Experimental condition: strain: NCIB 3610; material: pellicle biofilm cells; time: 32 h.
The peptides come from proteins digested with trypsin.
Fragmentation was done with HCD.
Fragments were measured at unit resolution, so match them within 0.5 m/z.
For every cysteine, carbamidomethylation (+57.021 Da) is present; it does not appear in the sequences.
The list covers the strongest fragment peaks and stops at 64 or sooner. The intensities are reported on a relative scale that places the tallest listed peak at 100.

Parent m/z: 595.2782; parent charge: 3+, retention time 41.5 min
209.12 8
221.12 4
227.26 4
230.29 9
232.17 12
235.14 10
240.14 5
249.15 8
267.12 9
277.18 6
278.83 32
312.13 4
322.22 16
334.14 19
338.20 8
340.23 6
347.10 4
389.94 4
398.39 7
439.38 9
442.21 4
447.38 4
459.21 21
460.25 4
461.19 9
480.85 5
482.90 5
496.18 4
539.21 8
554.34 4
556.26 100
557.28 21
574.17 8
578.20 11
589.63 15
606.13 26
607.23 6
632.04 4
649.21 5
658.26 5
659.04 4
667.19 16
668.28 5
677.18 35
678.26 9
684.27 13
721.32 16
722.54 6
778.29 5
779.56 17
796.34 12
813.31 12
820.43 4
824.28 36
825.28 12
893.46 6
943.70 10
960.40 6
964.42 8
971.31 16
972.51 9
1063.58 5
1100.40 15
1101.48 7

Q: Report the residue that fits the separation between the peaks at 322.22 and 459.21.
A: The gap comes to 136.99. The residue that fits is histidine (H), residue mass 137.06.

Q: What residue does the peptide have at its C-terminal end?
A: That is arginine (R).

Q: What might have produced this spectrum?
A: [Gln->pyro-Glu]-QEVEHAFFEQPHFR - 0.99

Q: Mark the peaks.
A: 322.22: y2 | 459.21: y3 | 230.29: y3++ | 556.26: y4 | 278.83: y4++ | 684.27: y5 | 813.31: y6 | 960.40: y7 | 480.85: y7++ | 554.34: y8++ | 658.26: y10++ | 439.38: y10+++ | 340.23: b3 | 235.14: b4++ | 606.13: b5 | 677.18: b6 | 824.28: b7 | 971.31: b8 | 1100.40: b9 | 442.21: y3-NH3 | 539.21: y4-NH3 | 667.19: y5-NH3 | 312.13: a3 | 578.20: a5 | 796.34: y6-NH3 or b13-H2O++ | 460.25: y3 13C | 557.28: y4 13C | 607.23: b5 13C | 668.28: y5-NH3 13C | 678.26: b6 13C | 825.28: b7 13C | 1101.48: b9 13C